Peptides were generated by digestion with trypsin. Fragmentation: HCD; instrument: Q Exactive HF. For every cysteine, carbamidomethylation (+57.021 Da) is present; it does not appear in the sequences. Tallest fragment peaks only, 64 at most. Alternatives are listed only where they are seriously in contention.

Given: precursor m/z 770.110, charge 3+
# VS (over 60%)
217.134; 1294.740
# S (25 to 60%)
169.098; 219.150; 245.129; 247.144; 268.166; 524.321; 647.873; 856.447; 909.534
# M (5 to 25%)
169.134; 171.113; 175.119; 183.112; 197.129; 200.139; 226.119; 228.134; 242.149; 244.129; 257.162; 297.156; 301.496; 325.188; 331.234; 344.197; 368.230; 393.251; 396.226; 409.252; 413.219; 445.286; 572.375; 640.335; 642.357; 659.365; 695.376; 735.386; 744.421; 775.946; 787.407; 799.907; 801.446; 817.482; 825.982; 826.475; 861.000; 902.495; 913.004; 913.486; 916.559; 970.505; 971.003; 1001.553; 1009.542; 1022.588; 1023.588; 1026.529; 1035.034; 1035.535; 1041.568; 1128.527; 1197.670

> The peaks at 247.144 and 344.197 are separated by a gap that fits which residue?
The difference is 97.053, which corresponds to proline (P), residue mass 97.053.

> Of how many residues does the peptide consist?
Number of residues: 24.

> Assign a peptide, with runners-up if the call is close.
VFPFPAVGAKPPVVTGGDAAVALK
Assignment confidence: high
Could also be: none in contention

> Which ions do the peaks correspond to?
219.150 a2; 228.134 int(AVG); 242.149 int(AAV); 247.144 b2; 257.162 int(GAK); 268.166 int(PAV); 325.188 int(PAVG); 331.234 y3; 344.197 b3; 393.251 int(PPVV); 396.226 int(PAVGA); 413.219 int(PFPA); 524.321 int(PAVGAK); 572.375 y6; 647.873 y14++; 659.365 b6; 744.421 y8; 775.946 y17++; 801.446 y9; 861.000 y19++; 902.495 y10; 909.534 y20++; 1001.553 y11; 1022.588 y22-H2O++; 1197.670 y13; 1294.740 y14

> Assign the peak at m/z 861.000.
m/z 861.000 is due to y19++, that is, the last 19 residues (AVGAKPPVVTGGDAAVALK), charge 2+.

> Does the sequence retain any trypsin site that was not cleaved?
No, none.